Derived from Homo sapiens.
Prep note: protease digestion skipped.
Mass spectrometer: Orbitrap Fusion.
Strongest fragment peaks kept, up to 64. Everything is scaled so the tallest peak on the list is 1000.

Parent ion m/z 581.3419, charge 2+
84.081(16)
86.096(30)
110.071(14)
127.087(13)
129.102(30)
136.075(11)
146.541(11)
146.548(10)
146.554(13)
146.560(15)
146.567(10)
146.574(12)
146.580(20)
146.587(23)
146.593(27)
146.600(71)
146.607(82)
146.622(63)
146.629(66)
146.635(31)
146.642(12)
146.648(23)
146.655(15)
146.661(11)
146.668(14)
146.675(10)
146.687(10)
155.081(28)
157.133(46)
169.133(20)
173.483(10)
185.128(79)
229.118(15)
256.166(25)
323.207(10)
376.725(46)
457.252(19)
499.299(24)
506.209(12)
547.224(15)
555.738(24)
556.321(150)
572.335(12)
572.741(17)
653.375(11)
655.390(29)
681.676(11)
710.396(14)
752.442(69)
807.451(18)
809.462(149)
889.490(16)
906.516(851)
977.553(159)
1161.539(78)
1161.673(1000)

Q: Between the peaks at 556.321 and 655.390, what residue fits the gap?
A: The peaks are 99.069 apart, matching valine (V) with residue mass 99.068.

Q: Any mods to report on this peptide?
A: No modification to report.

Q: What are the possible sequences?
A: {"ALAPGPVGPQRV": "99%"}

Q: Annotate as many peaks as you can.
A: L/I immonium (86.096); int(PG-28) (127.087); int(PG) (155.081); a2 (157.133); b2 (185.128); b3 (256.166); y7^2 (376.725); y4 (499.299); y5 (556.321); parent-18^2 (572.335); y6 (655.390); y7 (752.442); y8 (809.462); y9-17 (889.490); y9 (906.516); y10 (977.553); parent (1161.673)

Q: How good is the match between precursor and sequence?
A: theoretical_mz=581.3406; error=+2.3 ppm.

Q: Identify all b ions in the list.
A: b2 and b3.